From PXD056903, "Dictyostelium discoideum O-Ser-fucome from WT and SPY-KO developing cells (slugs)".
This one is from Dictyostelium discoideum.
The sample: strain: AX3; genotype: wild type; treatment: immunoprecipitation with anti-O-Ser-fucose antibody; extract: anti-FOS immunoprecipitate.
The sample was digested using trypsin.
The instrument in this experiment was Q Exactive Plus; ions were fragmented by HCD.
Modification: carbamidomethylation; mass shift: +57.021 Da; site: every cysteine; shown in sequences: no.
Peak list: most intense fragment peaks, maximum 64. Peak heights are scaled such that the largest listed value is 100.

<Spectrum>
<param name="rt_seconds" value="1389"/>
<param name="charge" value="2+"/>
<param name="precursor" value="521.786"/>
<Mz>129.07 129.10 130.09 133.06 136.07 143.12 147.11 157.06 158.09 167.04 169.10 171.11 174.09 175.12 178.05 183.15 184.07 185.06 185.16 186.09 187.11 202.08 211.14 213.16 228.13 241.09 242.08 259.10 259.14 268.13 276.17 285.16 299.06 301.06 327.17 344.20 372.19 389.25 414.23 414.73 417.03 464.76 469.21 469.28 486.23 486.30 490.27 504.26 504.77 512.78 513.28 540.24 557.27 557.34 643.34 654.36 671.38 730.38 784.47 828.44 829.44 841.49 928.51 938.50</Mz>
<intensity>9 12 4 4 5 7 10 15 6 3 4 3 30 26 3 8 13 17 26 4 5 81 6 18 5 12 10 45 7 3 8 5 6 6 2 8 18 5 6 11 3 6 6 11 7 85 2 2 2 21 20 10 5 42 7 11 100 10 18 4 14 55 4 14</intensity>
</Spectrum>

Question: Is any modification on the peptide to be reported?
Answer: No reportable modification.

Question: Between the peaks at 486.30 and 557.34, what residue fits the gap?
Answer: The distance between the peaks is 71.04, which fits the residue mass of alanine (A), 71.04.

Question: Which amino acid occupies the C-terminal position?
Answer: Residue: arginine (R).

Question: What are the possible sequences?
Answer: NSGLNAPLTR, very high, 99%

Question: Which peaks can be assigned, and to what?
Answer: 175.12 is y1; 276.17 is y2; 389.25 is y3; 486.30 is y4; 557.34 is y5; 671.38 is y6; 784.47 is y7; 841.49 is y8; 928.51 is y9; 464.76 is y9(2+); 202.08 is b2; 259.10 is b3; 372.19 is b4; 486.23 is b5; 557.27 is b6; 158.09 is y1-NH3; 259.14 is y2-NH3; 469.28 is y4-NH3; 654.36 is y6-NH3; 184.07 is b2-H2O; 185.06 is b2-NH3; 241.09 is b3-H2O; 242.08 is b3-NH3; 469.21 is b5-NH3; 540.24 is b6-NH3; 174.09 is a2; 344.20 is a4; 512.78 is precursor-H2O(2+); 513.28 is precursor-NH3(2+); 143.12 is int GL-CO; 169.10 is int AP; 171.11 is int GL; 183.15 is int PL-CO; 186.09 is int NA; 211.14 is int PL; 228.13 is int LN; 285.16 is int GLN

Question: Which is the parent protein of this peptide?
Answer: Protein psiM (psiM, Q54P69), residues 100 to 109.

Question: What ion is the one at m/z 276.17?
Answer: The peak at m/z 276.17 belongs to y2, i.e. the last 2 residues (TR), charge 1+.

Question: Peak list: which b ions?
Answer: b2, b3, b4, b5 and b6.